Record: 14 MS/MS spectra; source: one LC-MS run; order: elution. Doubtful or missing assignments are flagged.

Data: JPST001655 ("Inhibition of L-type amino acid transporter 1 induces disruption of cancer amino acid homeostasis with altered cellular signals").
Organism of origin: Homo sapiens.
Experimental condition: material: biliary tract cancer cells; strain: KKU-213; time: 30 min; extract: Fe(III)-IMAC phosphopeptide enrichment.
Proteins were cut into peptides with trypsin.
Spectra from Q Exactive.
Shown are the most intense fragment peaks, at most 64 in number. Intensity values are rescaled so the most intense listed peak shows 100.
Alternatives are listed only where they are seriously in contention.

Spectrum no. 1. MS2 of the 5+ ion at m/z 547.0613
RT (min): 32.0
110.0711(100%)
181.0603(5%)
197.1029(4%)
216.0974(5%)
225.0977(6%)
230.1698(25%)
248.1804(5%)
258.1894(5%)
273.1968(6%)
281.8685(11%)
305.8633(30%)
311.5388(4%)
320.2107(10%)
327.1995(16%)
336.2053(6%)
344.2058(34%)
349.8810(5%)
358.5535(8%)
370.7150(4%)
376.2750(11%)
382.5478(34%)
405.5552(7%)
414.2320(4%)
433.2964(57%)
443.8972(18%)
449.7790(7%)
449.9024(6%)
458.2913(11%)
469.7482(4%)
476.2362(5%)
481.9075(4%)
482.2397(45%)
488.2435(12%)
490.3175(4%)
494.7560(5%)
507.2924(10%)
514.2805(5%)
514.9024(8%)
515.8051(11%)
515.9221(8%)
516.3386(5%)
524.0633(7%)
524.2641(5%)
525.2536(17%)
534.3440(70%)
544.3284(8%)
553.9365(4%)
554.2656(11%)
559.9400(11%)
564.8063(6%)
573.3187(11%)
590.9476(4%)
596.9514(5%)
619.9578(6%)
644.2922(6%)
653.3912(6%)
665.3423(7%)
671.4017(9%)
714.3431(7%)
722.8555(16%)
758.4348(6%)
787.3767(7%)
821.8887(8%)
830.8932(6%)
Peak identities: y1 +K(+229.16) = 376.28, y2 +G = 433.30, y3 +T = 534.34, y4 +H = 671.40, y4 2+ = 336.21, y5 +S = 758.43, b4 2+ = 458.29, b4 3+ = 305.86, b5 2+ +D = 515.81, b5 3+ = 344.21, b6 2+ +D = 573.32, b6 3+ = 382.55, b9 3+ +S(+79.97)DD = 514.90, y3-H2O = 516.34, y4-H2O = 653.39, y4-H2O 2+ = 327.20, y5-H2O 2+ = 370.72, y6-H2O 2+ = 414.23, b4-NH3 2+ = 449.78, b5-NH3 2+ = 507.29, b6-NH3 2+ = 564.81, b8-H3PO4 2+ = 665.34, b9-H3PO4 2+ = 722.86, b10-H3PO4 2+ = 787.38, b11-H3PO4 2+ = 830.89, internal SH-CO = 197.10, internal SQ = 216.10, internal SH = 225.10, H immonium = 110.07, tag ion = 230.17
Proposed sequence: (+229.16)-GRK(+229.16)DDDS(+79.97)DDESQSSHTGK(+229.16) (0.99)
Formula: C98[13C]12H179N29[15N]3O46P
Theoretical neutral mass: 2730.2702 Da
Backbone bonds with an ion: 9 of 17
Order not shown by the fragments: G1-D4, S7-D9, E10-S13

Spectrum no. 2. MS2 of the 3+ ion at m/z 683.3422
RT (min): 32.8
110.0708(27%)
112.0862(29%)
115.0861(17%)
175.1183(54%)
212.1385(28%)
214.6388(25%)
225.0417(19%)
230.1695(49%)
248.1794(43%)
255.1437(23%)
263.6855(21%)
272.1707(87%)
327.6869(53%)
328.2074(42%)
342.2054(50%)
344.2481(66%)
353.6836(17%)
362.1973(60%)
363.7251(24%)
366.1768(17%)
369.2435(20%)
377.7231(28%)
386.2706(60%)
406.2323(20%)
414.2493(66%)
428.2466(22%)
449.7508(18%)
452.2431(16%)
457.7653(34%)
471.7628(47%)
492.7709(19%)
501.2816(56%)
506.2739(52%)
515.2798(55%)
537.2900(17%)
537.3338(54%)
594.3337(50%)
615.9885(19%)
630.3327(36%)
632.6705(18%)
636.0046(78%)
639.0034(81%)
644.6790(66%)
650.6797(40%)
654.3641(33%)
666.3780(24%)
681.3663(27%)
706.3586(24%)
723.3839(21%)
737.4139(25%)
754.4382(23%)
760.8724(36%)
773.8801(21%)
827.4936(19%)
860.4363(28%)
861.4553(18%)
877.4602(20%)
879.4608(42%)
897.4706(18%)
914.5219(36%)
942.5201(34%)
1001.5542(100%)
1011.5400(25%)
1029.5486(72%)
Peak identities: y1 +R = 175.12, y2 +P = 272.17, y3 2+ +R = 214.64, y5 +PE = 654.36, y5 2+ = 327.69, b1 +(+229.16)-R = 386.27, b4 2+ +PAE = 342.21, b5 +A = 754.44, b5 2+ = 377.72, b6 2+ +T = 428.25, b7 +S = 942.52, b7 2+ = 471.76, b8 +S = 1029.55, b8 2+ = 515.28, y2-NH3 = 255.14, y6-H3PO4 = 723.38, y6-H3PO4 2+ = 362.20, b3-NH3 = 537.33, b4-NH3 = 666.38, b5-NH3 = 737.41, b8-H2O = 1011.54, b8-H2O 2+ = 506.27, a7 = 914.52, a8 = 1001.55, precursor-H3PO4 3+ = 650.68, R-NH3 immonium = 112.09, tag ion = 230.17
Proposed sequence: (+229.16)-RPAEATSSPTS(+79.97)PERPR (0.95)
Formula: C79[13C]4H140N26[15N]O31P
Theoretical neutral mass: 2047.0051 Da
Backbone bonds with an ion: 10 of 15
Order not shown by the fragments: P2-E4, P9-S11, P12-E13

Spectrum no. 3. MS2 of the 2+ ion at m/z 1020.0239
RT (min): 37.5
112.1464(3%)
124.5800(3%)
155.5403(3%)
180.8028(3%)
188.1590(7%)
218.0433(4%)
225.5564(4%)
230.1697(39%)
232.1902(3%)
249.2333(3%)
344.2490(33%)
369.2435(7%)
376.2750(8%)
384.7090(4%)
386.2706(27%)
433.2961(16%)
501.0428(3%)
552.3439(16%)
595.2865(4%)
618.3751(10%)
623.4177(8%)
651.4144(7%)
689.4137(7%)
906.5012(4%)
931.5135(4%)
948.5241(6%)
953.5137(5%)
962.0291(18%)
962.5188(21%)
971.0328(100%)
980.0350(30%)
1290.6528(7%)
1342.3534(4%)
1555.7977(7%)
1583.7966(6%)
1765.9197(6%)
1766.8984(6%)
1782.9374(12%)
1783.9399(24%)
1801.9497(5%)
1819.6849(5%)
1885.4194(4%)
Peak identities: y1 +K(+229.16) = 376.28, y2 +G = 433.30, y4 +GQ = 618.38, y5 +A = 689.41, y7 +NQ = 931.51, y11 = 1290.65, b1 +(+229.16)-R = 386.27, y14-H3PO4 = 1555.80, b3-H3PO4 = 552.34, b4-H3PO4 = 651.41, precursor-H3PO4 2+ = 971.03, tag ion = 230.17
Proposed sequence: (+229.16)-RPS(+79.97)VGSQSNQAGQGK(+229.16) (0.95)
Formula: C75[13C]8H142N25[15N]2O30P
Theoretical neutral mass: 2038.0363 Da
Backbone bonds with an ion: 7 of 14
Order not shown by the fragments: P2-V4, G5-S8, N9-Q10, G12-Q13

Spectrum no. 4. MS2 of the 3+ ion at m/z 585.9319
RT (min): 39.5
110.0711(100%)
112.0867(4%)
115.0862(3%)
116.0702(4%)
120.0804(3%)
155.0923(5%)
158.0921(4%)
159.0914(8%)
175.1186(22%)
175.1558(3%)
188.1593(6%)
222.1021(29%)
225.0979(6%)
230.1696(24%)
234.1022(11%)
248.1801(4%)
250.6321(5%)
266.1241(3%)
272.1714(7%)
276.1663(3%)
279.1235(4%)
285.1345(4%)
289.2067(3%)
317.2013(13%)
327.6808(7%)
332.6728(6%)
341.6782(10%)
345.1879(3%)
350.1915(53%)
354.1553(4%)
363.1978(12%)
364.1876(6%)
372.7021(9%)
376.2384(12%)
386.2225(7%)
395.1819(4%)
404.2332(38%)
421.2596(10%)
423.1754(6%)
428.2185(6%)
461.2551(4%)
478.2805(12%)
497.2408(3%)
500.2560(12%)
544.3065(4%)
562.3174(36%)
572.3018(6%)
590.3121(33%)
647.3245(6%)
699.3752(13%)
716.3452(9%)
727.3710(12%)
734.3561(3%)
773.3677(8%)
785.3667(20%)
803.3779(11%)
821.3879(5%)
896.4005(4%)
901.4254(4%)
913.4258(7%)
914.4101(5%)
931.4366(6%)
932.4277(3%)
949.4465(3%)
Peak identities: y1 +R = 175.12, y2 +T = 276.17, y3 +S = 363.20, y4 +H = 500.26, y4 2+ = 250.63, y5 +F = 647.32, y6 +S = 734.36, b1 +(+229.16)-S = 317.20, b2 +S = 404.23, b3 +W = 590.31, b4 +H = 727.37, b4 2+ = 364.19, b5 2+ +Q = 428.22, y1-NH3 = 158.09, y3-H2O = 345.19, y6-H2O = 716.35, y7-H3PO4 = 803.38, y8-H3PO4 = 931.44, b2-H2O = 386.22, b3-H2O = 572.30, a1 = 289.21, a2 = 376.24, a3 = 562.32, a4 = 699.38, internal HS = 225.10, internal HQ = 266.12, internal FH = 285.13, H immonium = 110.07, R-NH3 immonium = 112.09, F immonium = 120.08, W immonium = 159.09, tag ion = 230.17
Proposed sequence: (+229.16)-SSWHQS(+79.97)SFHSTR (0.70); (+229.16)-SSWHQSS(+79.97)FHSTR (0.30)

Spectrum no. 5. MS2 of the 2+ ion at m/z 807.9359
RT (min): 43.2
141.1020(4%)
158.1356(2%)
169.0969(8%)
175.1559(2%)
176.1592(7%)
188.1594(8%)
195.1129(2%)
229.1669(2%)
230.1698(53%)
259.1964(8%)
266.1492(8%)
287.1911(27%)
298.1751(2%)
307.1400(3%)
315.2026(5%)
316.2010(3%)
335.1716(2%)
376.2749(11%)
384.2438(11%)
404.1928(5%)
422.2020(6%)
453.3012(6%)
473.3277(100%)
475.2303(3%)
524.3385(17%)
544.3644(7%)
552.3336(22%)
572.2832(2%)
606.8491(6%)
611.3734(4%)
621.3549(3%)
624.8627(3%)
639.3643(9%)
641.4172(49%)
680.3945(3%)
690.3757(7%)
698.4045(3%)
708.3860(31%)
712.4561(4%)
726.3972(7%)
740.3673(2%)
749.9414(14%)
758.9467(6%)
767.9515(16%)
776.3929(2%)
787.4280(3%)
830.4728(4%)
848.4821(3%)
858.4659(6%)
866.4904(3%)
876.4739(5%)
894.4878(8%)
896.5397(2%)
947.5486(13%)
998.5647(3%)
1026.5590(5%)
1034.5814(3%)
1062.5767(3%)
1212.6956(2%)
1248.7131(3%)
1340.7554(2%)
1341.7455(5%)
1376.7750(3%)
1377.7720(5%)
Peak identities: y1 +K(+229.16) = 376.27, y2 +P = 473.33, y3 +A = 544.36, y4 +P = 641.42, y5 +A = 712.46, b1 +(+229.16)-G = 287.19, b2 +P = 384.24, b4 +PA = 552.33, b5 +S = 639.36, b5-H2O = 621.35, b6-H3PO4 = 708.39, b8-H3PO4 = 876.47, a1 = 259.20, a3 = 453.30, a4 = 524.34, a5 = 611.37, precursor-H3PO4 2+ = 758.95, internal PA-CO = 141.10, internal PA = 169.10, internal PP = 195.11, internal PPA = 266.15, tag ion = 230.17
Proposed sequence: (+229.16)-GPPASS(+79.97)PAPAPK(+229.16) (0.85); (+229.16)-GPPAS(+79.97)SPAPAPK(+229.16) (0.10)
Formula: C64[13C]8H118N15[15N]2O22P
Theoretical neutral mass: 1613.8584 Da
Backbone bonds with an ion: 9 of 11
Order not shown by the fragments: P3-A4, S6-P7

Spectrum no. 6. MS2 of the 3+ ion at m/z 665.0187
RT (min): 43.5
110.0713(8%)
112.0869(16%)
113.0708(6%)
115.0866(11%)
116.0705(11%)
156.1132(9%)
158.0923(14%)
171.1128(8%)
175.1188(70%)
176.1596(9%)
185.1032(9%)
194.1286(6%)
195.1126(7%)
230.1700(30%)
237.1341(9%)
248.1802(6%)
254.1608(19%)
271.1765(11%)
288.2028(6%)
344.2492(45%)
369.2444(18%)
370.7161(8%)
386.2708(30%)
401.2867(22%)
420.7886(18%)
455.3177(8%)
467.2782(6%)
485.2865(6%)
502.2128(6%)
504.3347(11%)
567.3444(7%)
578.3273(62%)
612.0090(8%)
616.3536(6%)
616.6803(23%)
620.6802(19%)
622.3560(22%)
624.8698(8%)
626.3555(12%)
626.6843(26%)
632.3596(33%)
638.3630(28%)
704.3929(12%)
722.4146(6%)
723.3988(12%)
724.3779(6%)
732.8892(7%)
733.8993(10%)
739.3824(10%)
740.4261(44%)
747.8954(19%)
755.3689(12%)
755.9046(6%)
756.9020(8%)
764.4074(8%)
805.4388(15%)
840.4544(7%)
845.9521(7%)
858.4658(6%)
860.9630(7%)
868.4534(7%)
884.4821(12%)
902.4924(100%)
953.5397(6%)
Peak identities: y1 +R = 175.12, y2 +L = 288.20, y3 +L = 401.29, y6 +SSE = 704.39, y7 +T = 805.44, y8 +P = 902.49, y10 2+ +PR = 578.33, b1 +(+229.16)-R = 386.27, y1-NH3 = 158.09, y2-NH3 = 271.18, y8-H2O = 884.48, b3-NH3 = 567.34, b5-H3PO4 = 740.43, b5-H3PO4 2+ = 370.72, b12-H3PO4 2+ = 747.90, precursor-H3PO4 3+ = 632.36, internal PR = 254.16, internal PTSSE = 502.21, R-NH3 immonium = 112.09, tag ion = 230.17
Proposed sequence: (+229.16)-RPTSS(+79.97)PRPTSSELLR (0.95)
Formula: C78[13C]4H143N25[15N]O29P
Theoretical neutral mass: 1992.0356 Da
Backbone bonds with an ion: 8 of 14
Order not shown by the fragments: P2-S5, P6-R7, S10-E12

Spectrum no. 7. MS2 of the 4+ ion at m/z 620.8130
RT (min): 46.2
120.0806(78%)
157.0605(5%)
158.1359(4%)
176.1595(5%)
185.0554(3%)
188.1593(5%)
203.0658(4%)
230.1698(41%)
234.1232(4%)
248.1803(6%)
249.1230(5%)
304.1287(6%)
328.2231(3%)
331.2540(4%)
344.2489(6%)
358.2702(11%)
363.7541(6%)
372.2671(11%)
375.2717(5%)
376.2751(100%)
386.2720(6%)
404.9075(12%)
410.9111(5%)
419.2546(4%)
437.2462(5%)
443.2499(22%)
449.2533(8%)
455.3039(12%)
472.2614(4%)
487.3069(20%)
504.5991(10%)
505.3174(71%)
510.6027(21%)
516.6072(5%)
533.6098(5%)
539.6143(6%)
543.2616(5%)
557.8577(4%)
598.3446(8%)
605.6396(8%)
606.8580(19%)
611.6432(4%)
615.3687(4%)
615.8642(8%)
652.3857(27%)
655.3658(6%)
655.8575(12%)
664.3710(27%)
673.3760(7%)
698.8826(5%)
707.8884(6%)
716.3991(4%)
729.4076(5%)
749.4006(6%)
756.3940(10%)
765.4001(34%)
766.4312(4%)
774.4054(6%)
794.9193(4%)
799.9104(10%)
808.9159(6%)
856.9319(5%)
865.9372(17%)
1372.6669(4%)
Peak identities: y1 +K(+229.16) = 376.28, y2 +E = 505.32, y3 +F = 652.39, y4 +N = 766.43, b1 +(+229.16)-R = 386.27, b2 2+ +K(+229.16) = 372.27, b10 3+ = 543.26, y2-H2O = 487.31, y4-NH3 = 749.40, b2-NH3 2+ = 363.75, b4-H3PO4 2+ = 455.30, b7-H3PO4 2+ = 606.86, b8-H3PO4 2+ = 664.37, b9-H3PO4 2+ = 707.89, b10-H3PO4 2+ = 765.40, b11-H3PO4 2+ = 808.92, b12-H3PO4 2+ = 865.94, internal SD-H2O = 185.06, internal SD = 203.07, F immonium = 120.08, tag ion = 230.17
Proposed sequence: (+229.16)-RK(+229.16)PS(+79.97)TSDDSDSNFEK(+229.16) (0.85); (+229.16)-RK(+229.16)PSTS(+79.97)DDSDSNFEK(+229.16) (0.05)
Formula: C93[13C]12H170N24[15N]3O39P
Theoretical neutral mass: 2479.2200 Da
Backbone bonds with an ion: 7 of 14
Order not shown by the fragments: P3-D10

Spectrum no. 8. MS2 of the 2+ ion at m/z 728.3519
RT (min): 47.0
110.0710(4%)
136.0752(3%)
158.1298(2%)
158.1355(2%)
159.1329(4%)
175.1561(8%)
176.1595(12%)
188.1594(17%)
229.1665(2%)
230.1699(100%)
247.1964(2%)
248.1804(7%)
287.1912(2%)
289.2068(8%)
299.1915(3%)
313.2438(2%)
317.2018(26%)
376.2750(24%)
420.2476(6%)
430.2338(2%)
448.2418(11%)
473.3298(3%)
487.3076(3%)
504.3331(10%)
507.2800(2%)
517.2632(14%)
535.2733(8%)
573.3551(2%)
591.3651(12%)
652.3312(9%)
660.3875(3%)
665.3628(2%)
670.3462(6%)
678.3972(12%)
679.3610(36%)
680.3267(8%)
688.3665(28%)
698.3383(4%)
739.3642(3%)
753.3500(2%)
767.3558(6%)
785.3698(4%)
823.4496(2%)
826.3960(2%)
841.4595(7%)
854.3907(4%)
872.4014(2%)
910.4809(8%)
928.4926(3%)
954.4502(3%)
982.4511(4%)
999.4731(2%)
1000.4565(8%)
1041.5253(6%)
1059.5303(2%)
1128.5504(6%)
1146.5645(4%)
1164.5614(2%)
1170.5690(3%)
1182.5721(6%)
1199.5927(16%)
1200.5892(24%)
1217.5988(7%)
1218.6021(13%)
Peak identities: y1 +K(+229.16) = 376.28, y2 +Q = 504.33, y3 +S = 591.37, y4 +S = 678.40, y5 +Y = 841.46, b1 +(+229.16)-S = 317.20, b2 +M = 448.24, y2-NH3 = 487.31, y3-H2O = 573.36, y4-H2O = 660.39, y5-H2O = 823.45, y6-H3PO4 = 910.48, y7-H3PO4 = 1041.53, b2-H2O = 430.23, b3-H3PO4 = 517.26, b4-H3PO4 = 680.33, b5-H3PO4 = 767.36, b6-H3PO4 = 854.39, b7-H3PO4 = 982.45, a1 = 289.21, a2 = 420.25, precursor-H3PO4 2+ = 679.36, Y immonium = 136.08, tag ion = 230.17
Proposed sequence: (+229.16)-SMS(+79.97)YSSQK(+229.16) (0.75); (+229.16)-SMSYS(+79.97)SQK(+229.16) (0.15); (+229.16)-SMSYSS(+79.97)QK(+229.16) (0.05)

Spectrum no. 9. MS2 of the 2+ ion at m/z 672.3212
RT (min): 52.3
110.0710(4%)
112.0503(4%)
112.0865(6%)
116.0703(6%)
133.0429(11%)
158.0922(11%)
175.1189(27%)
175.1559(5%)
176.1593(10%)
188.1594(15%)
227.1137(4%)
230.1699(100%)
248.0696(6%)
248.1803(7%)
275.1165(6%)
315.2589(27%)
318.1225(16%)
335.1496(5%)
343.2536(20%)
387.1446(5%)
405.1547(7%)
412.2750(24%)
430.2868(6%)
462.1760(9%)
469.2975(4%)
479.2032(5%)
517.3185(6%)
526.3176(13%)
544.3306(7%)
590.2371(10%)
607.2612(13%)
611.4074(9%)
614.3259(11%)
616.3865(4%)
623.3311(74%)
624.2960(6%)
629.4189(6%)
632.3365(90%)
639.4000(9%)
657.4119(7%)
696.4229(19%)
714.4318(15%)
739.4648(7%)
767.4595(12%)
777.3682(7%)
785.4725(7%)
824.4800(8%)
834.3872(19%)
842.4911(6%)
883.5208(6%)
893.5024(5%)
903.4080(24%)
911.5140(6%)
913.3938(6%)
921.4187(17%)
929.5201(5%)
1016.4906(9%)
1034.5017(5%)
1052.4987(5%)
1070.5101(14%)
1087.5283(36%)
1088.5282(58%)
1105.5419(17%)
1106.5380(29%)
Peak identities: y1 +R = 175.12, y2 +C(+57.02) = 335.15, y4 +GS = 479.20, y6 +GA = 607.26, y8 +GL = 777.37, y9 +G = 834.39, b1 +(+229.16)-L = 343.25, b4 +S(+79.97)GG = 624.30, y1-NH3 = 158.09, y2-NH3 = 318.12, y3-NH3 = 405.15, y4-NH3 = 462.18, y6-NH3 = 590.24, y10-H3PO4 = 903.41, b2-H3PO4 = 412.28, b3-H3PO4 = 469.30, b4-H3PO4 = 526.32, b5-H3PO4 = 639.40, b6-H3PO4 = 696.42, b7-H3PO4 = 767.46, b8-H3PO4 = 824.48, b9-H3PO4 = 911.51, a1 = 315.26, precursor-H3PO4 2+ = 623.33, R-NH3 immonium = 112.09, C(cam) immonium = 133.04, tag ion = 230.17
Proposed sequence: (+229.16)-LS(+79.97)GGLGAGSC(+57.02)R (0.99)
Formula: C48[13C]4H92N16[15N]O20PS
Theoretical neutral mass: 1342.6267 Da
Backbone bonds with an ion: 8 of 10
Order not shown by the fragments: G6-A7, G8-S9

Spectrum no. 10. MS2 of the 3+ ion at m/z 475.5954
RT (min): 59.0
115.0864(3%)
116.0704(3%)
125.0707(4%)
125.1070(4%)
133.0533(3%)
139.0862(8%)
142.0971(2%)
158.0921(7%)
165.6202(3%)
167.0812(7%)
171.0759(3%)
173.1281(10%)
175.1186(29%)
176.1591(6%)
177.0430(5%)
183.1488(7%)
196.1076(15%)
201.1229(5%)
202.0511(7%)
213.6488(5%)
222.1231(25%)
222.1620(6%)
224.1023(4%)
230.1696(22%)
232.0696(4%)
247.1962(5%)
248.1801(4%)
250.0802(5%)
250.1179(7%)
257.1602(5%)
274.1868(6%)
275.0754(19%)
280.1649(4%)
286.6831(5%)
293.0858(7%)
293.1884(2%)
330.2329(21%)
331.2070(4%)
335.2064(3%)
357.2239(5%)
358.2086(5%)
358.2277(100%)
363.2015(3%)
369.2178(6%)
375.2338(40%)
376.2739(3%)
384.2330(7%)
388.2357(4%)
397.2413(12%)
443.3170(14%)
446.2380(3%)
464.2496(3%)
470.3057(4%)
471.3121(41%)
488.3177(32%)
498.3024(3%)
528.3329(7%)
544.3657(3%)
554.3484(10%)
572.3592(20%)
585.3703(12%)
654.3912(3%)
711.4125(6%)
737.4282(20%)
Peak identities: y1 +R = 175.12, y2 +V = 274.19, y3 +T = 375.23, y4 +I = 488.32, y5 +P = 585.37, y5 2+ = 293.19, b1 +(+229.16)-Q = 358.23, b2 +I = 471.31, b3 +T = 572.36, y1-NH3 = 158.09, y2-NH3 = 257.16, y3-H2O = 357.22, y3-NH3 = 358.21, y4-H2O = 470.31, y6-H3PO4 = 654.39, b3-H2O = 554.35, a1 = 330.23, a2 = 443.32, a3 = 544.37, internal TV-CO = 173.13, internal TV = 201.12, tag ion = 230.17
Proposed sequence: (+229.16)-QITTS(+79.97)PITVR (0.90); (+229.16)-QITT(+79.97)SPITVR (0.05)
Formula: C56[13C]4H107N15[15N]O21P
Theoretical neutral mass: 1423.7639 Da
Backbone bonds with an ion: 8 of 9
Order not shown by the fragments: T4-S5

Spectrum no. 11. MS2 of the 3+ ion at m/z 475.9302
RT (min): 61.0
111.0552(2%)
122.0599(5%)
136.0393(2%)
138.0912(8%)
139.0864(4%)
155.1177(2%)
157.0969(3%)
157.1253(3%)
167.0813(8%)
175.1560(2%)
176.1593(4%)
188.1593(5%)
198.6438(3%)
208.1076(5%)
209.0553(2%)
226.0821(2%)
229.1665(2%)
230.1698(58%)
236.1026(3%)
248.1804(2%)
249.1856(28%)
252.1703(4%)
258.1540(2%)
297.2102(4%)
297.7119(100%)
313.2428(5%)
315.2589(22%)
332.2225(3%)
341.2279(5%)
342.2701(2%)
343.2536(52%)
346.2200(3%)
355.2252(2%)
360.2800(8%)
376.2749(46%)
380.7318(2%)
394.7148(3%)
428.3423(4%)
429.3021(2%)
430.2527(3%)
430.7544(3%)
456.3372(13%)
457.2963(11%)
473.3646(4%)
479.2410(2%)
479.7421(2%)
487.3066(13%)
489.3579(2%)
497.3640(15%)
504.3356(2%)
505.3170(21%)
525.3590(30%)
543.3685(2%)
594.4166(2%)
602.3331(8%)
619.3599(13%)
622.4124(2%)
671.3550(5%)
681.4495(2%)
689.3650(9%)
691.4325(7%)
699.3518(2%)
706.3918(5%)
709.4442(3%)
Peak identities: y1 +K(+229.16) = 376.27, y2 +E = 505.32, y3 +N = 619.36, y4 +S = 706.39, b1 +(+229.16)-L = 343.25, b2 +L = 456.34, y2-H2O = 487.31, y3-NH3 = 602.33, y4-NH3 = 689.37, b3-H3PO4 = 525.36, b4-H3PO4 = 622.41, b5-H3PO4 = 709.44, a1 = 315.26, a2 = 428.34, tag ion = 230.17
Proposed sequence: (+229.16)-LLS(+79.97)PSNEK(+229.16) (0.98)
Formula: C54[13C]8H107N12[15N]2O21P
Theoretical neutral mass: 1424.7682 Da
Backbone bonds with an ion: 6 of 7
Order not shown by the fragments: S3-P4

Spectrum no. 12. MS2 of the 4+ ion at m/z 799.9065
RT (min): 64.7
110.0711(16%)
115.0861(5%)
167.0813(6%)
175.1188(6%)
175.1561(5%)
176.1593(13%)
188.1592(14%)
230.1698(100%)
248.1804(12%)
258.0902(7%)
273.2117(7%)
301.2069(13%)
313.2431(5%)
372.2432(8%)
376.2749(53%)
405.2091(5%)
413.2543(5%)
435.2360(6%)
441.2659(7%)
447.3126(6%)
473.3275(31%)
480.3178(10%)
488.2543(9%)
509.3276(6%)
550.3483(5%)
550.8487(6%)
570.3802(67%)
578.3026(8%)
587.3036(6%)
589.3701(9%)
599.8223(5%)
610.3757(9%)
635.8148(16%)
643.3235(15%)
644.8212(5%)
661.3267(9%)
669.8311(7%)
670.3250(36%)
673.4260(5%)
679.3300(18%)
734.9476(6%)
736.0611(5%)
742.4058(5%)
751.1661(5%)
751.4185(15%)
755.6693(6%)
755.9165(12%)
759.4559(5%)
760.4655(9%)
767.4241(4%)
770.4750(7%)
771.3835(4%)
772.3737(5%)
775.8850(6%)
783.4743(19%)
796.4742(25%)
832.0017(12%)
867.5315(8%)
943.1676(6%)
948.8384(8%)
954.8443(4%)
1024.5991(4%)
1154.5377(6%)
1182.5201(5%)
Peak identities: y1 +K(+229.16) = 376.27, y2 +P = 473.33, y3 +P = 570.38, y5 +PE = 796.47, y9 2+ = 734.95, y10 2+ +P = 783.47, y11 2+ +P = 832.00, b1 +(+229.16)-A = 301.21, b2 +A = 372.24, b3-H3PO4 = 441.27, b5-H3PO4 = 643.32, b6-H3PO4 = 771.38, b9-H3PO4 2+ = 578.30, a1 = 273.21, internal PAFK(+229.16) = 673.43, internal PPAFK(+229.16) = 770.48, internal PPPAFK(+229.16) = 867.53, tag ion = 230.17
Proposed sequence: (+229.16)-AAS(+79.97)SDQLRDNS(+79.97)PPPAFK(+229.16)PEPPK(+229.16) (0.70); (+229.16)-AASS(+79.97)DQLRDNS(+79.97)PPPAFK(+229.16)PEPPK(+229.16) (0.25)

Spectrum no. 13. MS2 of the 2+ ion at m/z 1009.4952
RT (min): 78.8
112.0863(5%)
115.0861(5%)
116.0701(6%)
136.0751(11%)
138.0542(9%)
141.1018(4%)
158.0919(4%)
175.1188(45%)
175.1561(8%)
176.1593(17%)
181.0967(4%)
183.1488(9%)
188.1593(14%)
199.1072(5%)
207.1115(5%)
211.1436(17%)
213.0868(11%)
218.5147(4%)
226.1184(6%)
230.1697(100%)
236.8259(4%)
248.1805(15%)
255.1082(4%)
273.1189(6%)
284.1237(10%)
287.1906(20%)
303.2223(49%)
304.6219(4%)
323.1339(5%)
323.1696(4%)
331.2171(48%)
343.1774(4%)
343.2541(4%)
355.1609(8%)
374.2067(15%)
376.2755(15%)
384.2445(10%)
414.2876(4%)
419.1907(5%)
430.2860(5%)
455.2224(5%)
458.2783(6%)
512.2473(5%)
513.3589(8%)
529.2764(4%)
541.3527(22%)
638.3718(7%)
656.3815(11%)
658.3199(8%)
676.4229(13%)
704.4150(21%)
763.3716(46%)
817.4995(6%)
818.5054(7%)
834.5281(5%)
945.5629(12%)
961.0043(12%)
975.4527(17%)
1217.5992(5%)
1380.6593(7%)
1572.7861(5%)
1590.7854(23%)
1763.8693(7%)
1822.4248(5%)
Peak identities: y1 +R = 175.12, b1 +(+229.16)-T = 331.22, b3 +PL = 541.35, b4 +Y = 704.42, b5 +L = 817.50, b6 +Q = 945.56, y1-NH3 = 158.09, y2-NH3 = 273.12, y5-H3PO4 = 529.28, y7-H3PO4 = 763.37, y9-H3PO4 = 975.45, a1 = 303.22, a3 = 513.36, a4 = 676.42, internal PDA = 284.12, internal PLY = 374.21, R-NH3 immonium = 112.09, Y immonium = 136.08, tag ion = 230.17
Proposed sequence: (+229.16)-TPLYLQPDAYGS(+79.97)LDR (0.99)
Formula: C85[13C]4H138N20[15N]O30P
Theoretical neutral mass: 2016.9761 Da
Backbone bonds with an ion: 6 of 14
Order not shown by the fragments: P2-L3, P7-D14

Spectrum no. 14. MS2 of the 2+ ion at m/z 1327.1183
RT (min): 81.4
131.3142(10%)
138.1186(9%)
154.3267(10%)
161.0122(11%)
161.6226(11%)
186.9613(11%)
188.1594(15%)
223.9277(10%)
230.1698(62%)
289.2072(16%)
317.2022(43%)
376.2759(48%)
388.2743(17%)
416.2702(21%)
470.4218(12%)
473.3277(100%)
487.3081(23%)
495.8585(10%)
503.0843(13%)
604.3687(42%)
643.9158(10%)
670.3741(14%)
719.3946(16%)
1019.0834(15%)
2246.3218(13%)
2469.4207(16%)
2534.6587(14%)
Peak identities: y1 +K(+229.16) = 376.28, y2 +P = 473.33, y3 +M = 604.37, y4 +D = 719.39, b1 +(+229.16)-S = 317.20, b2 +V = 416.27, b3 +A = 487.31, b5-H3PO4 = 670.37, a1 = 289.21, a2 = 388.27, tag ion = 230.17
Proposed sequence: (+229.16)-SVAS(+79.97)NQSEMEFSSLQDMPK(+229.16) (0.35); (+229.16)-SVASNQS(+79.97)EMEFSSLQDMPK(+229.16) (0.30); (+229.16)-SVASNQSEMEFSS(+79.97)LQDMPK(+229.16) (0.15); (+229.16)-SVASNQSEMEFS(+79.97)SLQDMPK(+229.16) (0.10)